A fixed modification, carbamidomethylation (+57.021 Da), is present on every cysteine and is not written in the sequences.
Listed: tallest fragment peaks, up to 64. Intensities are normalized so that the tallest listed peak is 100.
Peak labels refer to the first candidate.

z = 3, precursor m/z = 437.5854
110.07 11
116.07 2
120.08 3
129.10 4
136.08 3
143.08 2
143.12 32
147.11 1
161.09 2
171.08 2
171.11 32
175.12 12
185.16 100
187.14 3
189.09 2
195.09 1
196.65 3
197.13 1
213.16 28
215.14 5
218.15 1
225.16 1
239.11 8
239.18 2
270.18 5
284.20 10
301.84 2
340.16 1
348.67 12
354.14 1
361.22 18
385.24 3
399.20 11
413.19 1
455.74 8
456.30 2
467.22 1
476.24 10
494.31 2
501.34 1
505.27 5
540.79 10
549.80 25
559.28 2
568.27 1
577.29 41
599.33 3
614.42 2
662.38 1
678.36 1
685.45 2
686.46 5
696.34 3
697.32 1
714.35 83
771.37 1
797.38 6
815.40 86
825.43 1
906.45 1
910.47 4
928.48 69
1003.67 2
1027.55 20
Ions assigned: 175.12 y1, 361.22 y3, 476.24 y4, 577.29 y5, 714.35 y6, 815.40 y7, 928.48 y8, 1027.55 y9, 549.80 y10(2+), 599.33 y11(2+), 213.16 b2, 284.20 b3, 559.28 y5-18, 696.34 y6-18, 697.32 y6-17, 348.67 y6-18(2+), 797.38 y7-18, 399.20 y7-18(2+), 910.47 y8-18, 455.74 y8-18(2+), 505.27 y9-18(2+), 540.79 y10-18(2+), 185.16 a2, 143.12 int(VA-28), 171.11 int(VA), 187.14 int(LT-28), 197.13 int(LT-18), 215.14 int(LT), 239.11 int(TH), 270.18 int(VAV), 340.16 int(THT), 354.14 int(HTD), 385.24 int(AVLT), 110.07 immonium H
Putative peptide: LVAVLTHTDSVR
P(correct): 99%
Chemical formula: C57H99N17O18
Calculated mass: 1309.7354 Da
Precursor mass error: -0.8 ppm
Intensity explained: 92%
Bonds covered: 10 of 11
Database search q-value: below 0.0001
Protein: Aminoacyl-transfer RNA synthetases class-II family profile domain-containing protein (SMACR_05778, A0A8S8ZHG0)
Protein's organism: Sordaria macrospora
Neutral mass: 1309.734 Da

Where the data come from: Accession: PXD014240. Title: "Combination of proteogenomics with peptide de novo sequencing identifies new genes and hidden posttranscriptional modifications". The biological material was derived from Sordaria macrospora. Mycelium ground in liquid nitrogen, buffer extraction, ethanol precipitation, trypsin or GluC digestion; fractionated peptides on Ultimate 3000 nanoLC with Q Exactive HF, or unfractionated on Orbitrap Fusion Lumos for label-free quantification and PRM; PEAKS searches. Sample details: strain: R19027 (wild type); genotype: wild type; genome: PRJNA391581; material: mycelium; time: 7 days; medium: BMM liquid medium; method: trypsin digestion, pH 8. Peptides were generated by digestion with trypsin.